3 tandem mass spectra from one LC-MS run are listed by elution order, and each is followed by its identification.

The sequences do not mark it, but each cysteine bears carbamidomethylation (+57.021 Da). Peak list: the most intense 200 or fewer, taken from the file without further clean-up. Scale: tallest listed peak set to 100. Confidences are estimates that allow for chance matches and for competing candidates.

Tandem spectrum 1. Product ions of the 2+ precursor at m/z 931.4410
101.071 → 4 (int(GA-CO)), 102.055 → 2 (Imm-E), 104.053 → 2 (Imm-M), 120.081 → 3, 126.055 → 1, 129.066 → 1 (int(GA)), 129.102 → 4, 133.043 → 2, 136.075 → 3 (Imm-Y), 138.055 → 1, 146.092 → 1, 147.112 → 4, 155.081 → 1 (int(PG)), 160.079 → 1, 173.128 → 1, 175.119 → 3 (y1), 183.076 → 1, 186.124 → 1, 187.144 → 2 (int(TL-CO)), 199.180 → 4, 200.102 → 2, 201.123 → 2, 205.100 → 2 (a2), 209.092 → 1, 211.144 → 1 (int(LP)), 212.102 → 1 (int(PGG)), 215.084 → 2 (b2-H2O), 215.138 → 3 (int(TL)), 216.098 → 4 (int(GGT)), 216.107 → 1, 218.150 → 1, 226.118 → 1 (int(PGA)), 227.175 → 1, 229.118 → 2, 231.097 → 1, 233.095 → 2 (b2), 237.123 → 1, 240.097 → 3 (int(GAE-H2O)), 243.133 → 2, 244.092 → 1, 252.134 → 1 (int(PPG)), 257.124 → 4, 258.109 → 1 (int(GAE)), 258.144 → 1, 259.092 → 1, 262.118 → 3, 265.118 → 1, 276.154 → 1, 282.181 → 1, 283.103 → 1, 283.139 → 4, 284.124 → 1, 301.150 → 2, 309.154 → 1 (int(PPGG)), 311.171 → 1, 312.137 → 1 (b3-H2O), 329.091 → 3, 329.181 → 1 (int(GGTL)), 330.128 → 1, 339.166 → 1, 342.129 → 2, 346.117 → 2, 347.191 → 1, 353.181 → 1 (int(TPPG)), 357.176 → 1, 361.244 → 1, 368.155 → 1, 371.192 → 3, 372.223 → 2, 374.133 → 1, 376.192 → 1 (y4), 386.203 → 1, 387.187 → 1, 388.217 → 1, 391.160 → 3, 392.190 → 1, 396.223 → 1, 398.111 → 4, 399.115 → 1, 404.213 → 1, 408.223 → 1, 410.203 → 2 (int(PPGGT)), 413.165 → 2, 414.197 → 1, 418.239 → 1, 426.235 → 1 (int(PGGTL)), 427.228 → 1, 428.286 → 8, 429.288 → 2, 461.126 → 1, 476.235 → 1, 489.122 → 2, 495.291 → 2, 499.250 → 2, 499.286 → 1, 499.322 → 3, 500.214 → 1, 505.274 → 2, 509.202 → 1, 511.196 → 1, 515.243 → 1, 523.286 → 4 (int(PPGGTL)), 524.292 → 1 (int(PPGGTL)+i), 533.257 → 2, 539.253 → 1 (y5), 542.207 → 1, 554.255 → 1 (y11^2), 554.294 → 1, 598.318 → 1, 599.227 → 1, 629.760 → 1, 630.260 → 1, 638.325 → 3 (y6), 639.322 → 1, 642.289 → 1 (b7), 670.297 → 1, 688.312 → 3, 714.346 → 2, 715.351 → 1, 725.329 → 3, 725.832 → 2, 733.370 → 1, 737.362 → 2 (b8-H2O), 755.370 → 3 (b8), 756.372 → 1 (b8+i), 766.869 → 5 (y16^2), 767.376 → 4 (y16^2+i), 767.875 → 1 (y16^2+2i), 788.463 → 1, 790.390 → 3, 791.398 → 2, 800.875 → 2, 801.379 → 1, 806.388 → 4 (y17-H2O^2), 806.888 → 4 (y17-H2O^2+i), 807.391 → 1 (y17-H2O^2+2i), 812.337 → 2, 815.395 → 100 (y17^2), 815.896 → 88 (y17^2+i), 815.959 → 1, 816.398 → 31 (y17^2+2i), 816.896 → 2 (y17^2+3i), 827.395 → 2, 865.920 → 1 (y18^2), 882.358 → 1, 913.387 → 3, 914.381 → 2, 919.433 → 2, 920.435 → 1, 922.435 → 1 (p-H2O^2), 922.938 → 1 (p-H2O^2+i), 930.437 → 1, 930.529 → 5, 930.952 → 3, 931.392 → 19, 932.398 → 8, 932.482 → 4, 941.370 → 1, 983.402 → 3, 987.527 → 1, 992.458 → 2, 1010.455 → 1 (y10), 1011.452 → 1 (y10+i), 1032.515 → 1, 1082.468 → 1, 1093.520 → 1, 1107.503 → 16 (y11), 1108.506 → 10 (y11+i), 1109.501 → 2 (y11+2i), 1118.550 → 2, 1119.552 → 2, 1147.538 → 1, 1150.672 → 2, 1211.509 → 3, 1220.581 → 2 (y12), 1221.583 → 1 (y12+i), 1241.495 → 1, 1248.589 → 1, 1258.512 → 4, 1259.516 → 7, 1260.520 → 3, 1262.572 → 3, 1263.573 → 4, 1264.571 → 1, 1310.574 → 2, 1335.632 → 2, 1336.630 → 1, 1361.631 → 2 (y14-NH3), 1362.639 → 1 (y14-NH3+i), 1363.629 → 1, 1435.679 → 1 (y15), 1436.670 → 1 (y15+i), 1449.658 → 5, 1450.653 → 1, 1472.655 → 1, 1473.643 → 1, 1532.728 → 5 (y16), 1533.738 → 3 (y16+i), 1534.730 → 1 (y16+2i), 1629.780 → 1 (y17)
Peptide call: MTPPGGTLPGAEDVYGGSR
Estimated confidence: 90%
PTMs: none
Theoretical neutral mass: 1860.8676 Da
From protein: POU domain, class 3, transcription factor 2 (POU3F2, P20265)
Protein's organism: Homo sapiens
Residues whose order the peaks leave open: G5-T7, G10-D13, G16-S18

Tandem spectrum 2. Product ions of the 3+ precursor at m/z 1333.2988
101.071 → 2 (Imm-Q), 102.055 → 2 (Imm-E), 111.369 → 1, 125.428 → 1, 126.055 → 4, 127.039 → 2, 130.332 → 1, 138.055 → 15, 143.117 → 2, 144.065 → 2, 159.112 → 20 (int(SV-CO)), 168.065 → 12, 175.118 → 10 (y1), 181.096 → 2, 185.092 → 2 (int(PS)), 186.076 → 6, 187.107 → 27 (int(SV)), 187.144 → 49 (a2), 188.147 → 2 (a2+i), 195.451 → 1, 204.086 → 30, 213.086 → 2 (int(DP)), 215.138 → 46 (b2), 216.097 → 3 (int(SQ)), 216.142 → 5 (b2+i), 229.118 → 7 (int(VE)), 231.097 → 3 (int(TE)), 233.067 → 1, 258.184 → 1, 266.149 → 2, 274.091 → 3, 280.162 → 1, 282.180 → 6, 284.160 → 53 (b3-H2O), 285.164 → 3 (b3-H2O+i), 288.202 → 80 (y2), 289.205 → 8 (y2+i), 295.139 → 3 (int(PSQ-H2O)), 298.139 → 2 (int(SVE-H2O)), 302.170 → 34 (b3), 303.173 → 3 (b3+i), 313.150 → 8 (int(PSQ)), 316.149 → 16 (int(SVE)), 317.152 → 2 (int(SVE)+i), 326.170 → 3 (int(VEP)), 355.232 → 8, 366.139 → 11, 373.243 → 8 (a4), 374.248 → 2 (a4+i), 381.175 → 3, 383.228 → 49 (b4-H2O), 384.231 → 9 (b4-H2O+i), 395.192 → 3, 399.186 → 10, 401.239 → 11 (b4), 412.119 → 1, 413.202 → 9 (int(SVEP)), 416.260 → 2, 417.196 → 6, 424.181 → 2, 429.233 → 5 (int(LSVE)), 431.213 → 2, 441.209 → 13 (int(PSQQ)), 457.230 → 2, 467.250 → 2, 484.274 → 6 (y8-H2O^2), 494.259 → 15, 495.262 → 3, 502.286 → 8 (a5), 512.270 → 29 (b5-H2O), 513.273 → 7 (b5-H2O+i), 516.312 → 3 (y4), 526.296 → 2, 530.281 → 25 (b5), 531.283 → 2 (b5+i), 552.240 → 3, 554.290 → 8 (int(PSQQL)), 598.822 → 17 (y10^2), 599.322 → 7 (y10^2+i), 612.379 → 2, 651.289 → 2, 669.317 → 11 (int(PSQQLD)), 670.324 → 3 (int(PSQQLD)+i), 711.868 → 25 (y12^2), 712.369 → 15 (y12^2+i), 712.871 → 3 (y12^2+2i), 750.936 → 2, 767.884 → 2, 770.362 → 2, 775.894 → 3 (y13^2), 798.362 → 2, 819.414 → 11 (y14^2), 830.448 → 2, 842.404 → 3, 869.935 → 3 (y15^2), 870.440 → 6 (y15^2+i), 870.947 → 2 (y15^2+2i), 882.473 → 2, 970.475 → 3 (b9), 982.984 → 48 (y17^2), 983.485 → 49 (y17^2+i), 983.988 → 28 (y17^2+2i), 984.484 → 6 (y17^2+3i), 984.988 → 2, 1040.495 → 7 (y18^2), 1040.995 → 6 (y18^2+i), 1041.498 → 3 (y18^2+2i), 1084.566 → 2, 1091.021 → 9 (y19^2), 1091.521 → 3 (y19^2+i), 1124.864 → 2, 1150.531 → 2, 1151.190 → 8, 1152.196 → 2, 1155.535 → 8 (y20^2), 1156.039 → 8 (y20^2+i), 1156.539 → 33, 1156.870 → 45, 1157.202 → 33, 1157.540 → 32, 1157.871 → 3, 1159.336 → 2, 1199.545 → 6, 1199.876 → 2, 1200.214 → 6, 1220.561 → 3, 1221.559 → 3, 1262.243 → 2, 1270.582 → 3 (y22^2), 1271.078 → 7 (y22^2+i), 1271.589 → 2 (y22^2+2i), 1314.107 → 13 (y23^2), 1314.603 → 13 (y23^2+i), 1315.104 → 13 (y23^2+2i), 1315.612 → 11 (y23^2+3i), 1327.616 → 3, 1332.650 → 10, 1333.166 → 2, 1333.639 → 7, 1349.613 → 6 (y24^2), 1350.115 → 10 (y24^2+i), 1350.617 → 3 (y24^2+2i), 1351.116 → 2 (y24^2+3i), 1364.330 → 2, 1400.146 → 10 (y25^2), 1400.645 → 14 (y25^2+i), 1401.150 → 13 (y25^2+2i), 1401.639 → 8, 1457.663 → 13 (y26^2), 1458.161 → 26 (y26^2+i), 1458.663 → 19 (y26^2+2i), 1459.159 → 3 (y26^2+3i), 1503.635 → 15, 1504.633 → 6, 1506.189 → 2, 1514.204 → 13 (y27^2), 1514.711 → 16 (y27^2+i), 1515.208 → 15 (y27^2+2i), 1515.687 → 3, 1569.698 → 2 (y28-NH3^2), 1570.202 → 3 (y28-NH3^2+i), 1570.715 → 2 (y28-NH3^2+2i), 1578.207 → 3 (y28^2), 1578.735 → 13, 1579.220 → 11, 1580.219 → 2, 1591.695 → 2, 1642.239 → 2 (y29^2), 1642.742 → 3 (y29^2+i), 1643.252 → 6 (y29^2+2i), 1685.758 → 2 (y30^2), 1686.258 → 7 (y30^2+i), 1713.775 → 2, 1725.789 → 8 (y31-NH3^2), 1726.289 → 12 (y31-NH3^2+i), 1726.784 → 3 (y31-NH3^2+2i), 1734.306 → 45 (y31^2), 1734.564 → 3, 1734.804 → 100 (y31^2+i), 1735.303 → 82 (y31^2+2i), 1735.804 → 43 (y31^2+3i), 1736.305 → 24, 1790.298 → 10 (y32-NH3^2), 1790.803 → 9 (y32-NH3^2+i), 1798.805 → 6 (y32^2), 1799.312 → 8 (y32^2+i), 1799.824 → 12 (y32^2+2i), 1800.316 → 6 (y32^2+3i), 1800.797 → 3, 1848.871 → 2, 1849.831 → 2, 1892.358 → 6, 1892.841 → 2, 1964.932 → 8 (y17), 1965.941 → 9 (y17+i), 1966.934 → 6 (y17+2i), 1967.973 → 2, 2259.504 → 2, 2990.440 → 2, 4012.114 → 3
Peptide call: TLSVEPSQQLDTASTEETDPETSQPEPNRPSELDLR via the M+1 peak
Estimated confidence: 90%
PTMs: none
Theoretical neutral mass: 3995.8720 Da
From protein: Gem-associated protein 5 (GEMIN5, Q8TEQ6)
Protein's organism: Homo sapiens
Residues whose order the peaks leave open: T1-L2, T15-E16, P20-E21, P25-E26, P27-E32, L33-D34

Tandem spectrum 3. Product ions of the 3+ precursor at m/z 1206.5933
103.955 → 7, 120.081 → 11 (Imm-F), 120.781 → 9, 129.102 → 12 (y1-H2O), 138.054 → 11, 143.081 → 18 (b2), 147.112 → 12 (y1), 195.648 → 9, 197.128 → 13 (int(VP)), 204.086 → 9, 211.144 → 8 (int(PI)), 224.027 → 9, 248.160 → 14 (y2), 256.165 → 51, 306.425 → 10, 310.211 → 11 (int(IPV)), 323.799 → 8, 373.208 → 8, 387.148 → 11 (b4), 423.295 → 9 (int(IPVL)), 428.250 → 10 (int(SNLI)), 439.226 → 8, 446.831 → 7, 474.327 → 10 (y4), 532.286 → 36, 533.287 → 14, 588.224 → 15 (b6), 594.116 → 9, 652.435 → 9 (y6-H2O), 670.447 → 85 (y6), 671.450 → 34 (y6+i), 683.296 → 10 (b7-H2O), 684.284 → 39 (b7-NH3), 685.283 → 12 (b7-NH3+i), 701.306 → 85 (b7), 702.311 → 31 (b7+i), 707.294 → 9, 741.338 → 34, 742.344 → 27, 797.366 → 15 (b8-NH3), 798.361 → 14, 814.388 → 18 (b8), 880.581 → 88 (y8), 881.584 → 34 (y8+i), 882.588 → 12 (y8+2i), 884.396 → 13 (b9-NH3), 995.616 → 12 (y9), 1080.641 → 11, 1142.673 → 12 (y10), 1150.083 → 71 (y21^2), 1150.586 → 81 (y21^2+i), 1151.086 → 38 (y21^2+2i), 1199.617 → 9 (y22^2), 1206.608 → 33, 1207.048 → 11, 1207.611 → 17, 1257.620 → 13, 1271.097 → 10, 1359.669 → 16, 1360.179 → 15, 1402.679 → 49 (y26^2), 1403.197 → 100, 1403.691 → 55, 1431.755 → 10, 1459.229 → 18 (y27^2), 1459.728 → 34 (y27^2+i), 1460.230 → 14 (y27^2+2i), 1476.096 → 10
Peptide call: AAEDSNLISGFDVPEGSDKVAEDEFDPIPVLITK
Estimated confidence: 90%
PTMs: none
Theoretical neutral mass: 3616.7672 Da
From protein: AP2-associated protein kinase 1 (AAK1, Q2M2I8)
Protein's organism: Homo sapiens
Residues whose order the peaks leave open: E3-D4, S5-N6, S9-D12, P14-E24, P27-I28, P29-V30

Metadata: Taxonomy: Homo sapiens. Recorded for this sample: method: strong cation exchange fractionation; extract: strong cation exchange peptide fraction; fraction: SCX fraction 3. Enzyme: trypsin. Precursor fragmentation: HCD.